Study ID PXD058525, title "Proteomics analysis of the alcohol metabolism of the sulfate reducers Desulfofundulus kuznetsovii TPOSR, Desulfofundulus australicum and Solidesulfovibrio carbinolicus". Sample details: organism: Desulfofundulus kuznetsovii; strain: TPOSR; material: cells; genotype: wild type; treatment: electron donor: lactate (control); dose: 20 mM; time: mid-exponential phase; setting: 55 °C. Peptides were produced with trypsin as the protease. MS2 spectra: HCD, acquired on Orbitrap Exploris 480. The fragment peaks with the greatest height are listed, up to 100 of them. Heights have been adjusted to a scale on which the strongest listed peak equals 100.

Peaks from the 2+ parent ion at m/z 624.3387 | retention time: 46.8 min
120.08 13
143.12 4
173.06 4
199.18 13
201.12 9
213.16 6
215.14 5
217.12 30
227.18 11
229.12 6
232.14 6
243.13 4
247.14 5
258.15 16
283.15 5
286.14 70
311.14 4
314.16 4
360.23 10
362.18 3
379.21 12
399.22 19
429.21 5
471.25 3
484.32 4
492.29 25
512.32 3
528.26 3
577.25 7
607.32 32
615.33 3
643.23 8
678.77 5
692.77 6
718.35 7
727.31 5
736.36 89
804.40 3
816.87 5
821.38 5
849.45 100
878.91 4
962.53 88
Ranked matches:
* DGLLLEDIFGR (prob. 50%)
* DGILLEDIFGR (prob. 50%)
Observed mass: 1246.663 Da
Annotated peaks (top candidate): 232.14 = y2, 379.21 = y3, 492.29 = y4, 607.32 = y5, 736.36 = y6, 849.45 = y7, 962.53 = y8, 173.06 = b2, 286.14 = b3, 399.22 = b4, 362.18 = y3-NH3, 718.35 = y6-H2O, 258.15 = a3, 615.33 = p-H2O^2+, 199.18 = internal LL-CO, 201.12 = internal DI-CO, 215.14 = internal LE-CO, 227.18 = internal LL, 229.12 = internal DI, 243.13 = internal LE, 120.08 = F immonium